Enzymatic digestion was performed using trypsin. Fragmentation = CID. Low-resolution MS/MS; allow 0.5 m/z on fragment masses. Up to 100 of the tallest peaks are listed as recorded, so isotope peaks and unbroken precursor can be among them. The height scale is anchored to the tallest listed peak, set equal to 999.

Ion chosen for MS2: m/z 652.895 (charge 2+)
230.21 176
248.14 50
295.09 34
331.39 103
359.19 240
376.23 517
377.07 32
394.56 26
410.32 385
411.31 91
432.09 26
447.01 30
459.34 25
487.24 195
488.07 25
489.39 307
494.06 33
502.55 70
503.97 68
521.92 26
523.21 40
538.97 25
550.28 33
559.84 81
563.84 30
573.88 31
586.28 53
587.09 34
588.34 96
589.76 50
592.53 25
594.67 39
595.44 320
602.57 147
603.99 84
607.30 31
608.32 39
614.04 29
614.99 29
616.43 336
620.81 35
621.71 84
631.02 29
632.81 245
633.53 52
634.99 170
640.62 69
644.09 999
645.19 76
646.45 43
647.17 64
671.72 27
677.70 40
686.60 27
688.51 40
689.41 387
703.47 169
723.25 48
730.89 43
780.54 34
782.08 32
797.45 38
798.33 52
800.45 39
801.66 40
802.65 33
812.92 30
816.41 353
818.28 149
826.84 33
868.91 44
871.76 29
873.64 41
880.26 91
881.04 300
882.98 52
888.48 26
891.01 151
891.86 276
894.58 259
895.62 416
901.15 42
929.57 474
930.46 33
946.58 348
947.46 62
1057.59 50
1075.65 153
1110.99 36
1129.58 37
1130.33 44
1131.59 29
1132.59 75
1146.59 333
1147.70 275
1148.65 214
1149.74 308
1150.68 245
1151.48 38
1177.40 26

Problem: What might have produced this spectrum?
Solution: [+229.1629]-EQESLIK[+229.1629] (highly likely)

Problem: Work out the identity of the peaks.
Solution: prec-H2O(2+) (644.09), y_1 (376.23), b_6 (929.57), y_4 (689.41), b_5 (816.41), y_6 (946.58), b_3 (616.43), y_2 (489.39), b_1 (359.19), b_2 (487.24), b_4 (703.47), y_3 (602.57), a_3 (588.34), y_6 isotope (947.46), b_5-H2O (798.33), y_5-H2O (800.45), b_6 isotope (930.46), y_1 isotope (377.07), b_2 isotope (488.07), a_2 (459.34)

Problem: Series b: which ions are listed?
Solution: b1, b2, b3, b4, b5 and b6.

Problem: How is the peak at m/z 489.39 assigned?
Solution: Ion y_2 is the peak at m/z 489.39: the last 2 residues (IK), charge 1+.

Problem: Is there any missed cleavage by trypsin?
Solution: None were missed.

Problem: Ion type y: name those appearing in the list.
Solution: y1, y2, y3, y4 and y6.